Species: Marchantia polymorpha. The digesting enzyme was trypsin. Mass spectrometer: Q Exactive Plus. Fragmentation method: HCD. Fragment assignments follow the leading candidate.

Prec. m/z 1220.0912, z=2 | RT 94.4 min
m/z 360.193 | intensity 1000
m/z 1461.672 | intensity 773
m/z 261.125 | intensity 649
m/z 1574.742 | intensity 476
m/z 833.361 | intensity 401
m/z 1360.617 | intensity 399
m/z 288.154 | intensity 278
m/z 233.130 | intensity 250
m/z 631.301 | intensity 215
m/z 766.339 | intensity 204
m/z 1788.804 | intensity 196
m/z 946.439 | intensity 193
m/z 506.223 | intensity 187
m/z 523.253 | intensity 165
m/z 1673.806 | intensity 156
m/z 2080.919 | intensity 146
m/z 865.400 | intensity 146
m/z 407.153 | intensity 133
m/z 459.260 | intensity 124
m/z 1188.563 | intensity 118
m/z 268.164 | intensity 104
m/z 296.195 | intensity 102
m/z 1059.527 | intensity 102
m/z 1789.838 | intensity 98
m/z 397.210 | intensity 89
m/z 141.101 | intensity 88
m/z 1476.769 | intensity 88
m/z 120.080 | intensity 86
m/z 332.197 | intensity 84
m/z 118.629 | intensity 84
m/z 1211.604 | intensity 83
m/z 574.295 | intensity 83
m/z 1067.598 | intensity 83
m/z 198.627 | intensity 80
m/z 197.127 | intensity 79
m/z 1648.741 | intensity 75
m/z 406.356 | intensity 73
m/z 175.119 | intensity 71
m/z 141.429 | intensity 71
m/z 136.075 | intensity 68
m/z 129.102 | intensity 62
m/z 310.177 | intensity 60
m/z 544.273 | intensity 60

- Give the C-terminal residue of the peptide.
  Lysine [K].

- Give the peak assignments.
  - y_2 +YK, 310.177
- y_3 +S, 397.210
- y_4 +F, 544.273
- y_5 +S, 631.301
- y_7 +SD, 833.361
- y_8 +L, 946.439
- y_9 +L, 1059.527
- y_10 +E, 1188.563
- y_12 +GD, 1360.617
- y_13 +T, 1461.672
- y_14 +I, 1574.742
- y_15 +V, 1673.806
- b_2 +M[Oxidation]L, 261.125
- b_3 +V, 360.193
- b_4 +Y, 523.253
- b_6 +QD, 766.339
- b_7 +V, 865.400
- y_1-H2O, 129.102
- b_2-CH4SO, 197.127
- b_3-CH4SO, 296.195
- b_4-CH4SO, 459.260
- a_2, 233.130
- a_3, 332.197
- YQD internal, 407.153
- VYQD internal, 506.223
- F immonium, 120.080
- Y immonium, 136.075

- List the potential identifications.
  M[Oxidation]LVYQDVITGDELLSDSFSYK (prob. 0.99)

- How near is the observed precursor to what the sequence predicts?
  Using the theoretical m/z of 1220.0854, one obtains an error of +4.7 ppm.